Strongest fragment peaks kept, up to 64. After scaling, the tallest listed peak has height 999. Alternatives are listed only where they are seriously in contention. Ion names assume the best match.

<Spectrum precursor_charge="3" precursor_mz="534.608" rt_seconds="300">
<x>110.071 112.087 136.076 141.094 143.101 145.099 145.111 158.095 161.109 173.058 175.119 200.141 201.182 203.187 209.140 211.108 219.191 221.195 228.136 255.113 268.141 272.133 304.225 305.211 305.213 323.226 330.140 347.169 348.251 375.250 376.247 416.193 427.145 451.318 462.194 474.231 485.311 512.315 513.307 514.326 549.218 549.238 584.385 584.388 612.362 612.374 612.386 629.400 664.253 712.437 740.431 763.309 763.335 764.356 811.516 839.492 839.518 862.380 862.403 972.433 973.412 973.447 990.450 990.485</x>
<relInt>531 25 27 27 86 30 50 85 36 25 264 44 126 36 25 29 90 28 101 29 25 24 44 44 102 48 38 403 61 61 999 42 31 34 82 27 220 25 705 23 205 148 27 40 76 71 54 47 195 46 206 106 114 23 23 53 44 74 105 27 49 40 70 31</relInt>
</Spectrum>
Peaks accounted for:
110.071,imm(H)
112.087,imm(R-NH3)
158.095,y1-NH3
175.119,y1
272.133,y2-H2O
305.211,tag ion
330.140,y3-NH3
347.169,y3
348.251,a1
376.247,b1
462.194,y4
485.311,a2
513.307,b2
549.218,y5
584.385,a3
612.374,b3
664.253,y6
712.437,a4
740.431,b4
763.309,y7
839.492,b5
862.380,y8
972.433,y9-H2O
973.412,y9-NH3
990.450,y9
Top candidate: (+304.21)-AHVQVVDSN(+0.98)GN(+0.98)R
Probability: 0.99
Elemental formula: C59[13C]7H108N21[15N]O24
Calculated monoisotopic mass: 1600.8112 Da
Measured neutral mass: 1600.802 Da

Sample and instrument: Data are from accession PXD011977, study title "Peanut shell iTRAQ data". The origin of the sample is Arachis hypogaea. The sample: run type: fraction series; material: shell; extract: high-pH reversed-phase peptide fraction; itraq channels: mixed treatment conditions. Proteolysis was carried out with trypsin. Instrument = TripleTOF 5600.